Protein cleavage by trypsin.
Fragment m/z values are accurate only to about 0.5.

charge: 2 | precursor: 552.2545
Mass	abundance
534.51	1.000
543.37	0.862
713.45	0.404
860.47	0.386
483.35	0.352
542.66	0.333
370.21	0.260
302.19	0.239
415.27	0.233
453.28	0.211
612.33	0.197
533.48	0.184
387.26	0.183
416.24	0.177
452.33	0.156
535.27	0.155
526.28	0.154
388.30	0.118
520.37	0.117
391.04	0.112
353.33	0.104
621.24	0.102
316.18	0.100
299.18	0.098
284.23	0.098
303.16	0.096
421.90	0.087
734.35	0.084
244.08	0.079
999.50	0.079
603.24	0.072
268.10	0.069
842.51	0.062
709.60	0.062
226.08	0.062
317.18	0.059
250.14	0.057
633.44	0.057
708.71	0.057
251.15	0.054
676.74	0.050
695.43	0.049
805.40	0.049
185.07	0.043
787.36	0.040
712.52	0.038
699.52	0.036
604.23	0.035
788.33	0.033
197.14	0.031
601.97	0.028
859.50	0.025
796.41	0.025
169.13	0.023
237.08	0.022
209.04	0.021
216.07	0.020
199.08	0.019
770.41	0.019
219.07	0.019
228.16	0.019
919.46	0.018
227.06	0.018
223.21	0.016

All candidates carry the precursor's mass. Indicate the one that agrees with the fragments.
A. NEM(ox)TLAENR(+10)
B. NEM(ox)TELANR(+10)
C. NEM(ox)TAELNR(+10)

NEM(ox)TELANR(+10), labeled B. The matched b and y ions number 11 for A, 13 for B and 9 for C.

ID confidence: firm
Identified fragments: y1 at 185.07, a2 at 216.07, b2-H2O at 226.08, b2 at 244.08, y2 at 299.18, y3 at 370.21, b3 at 391.04, y7-H2O++ at 421.90, y4 at 483.35, prec-H2O++ at 543.37, b5-H2O at 603.24, y5 at 612.33, b5 at 621.24, y6-H2O at 695.43, y6 at 713.45, b6 at 734.35, b7-H2O at 787.36, b7 at 805.40, y7-H2O at 842.51, y7 at 860.47, b8 at 919.46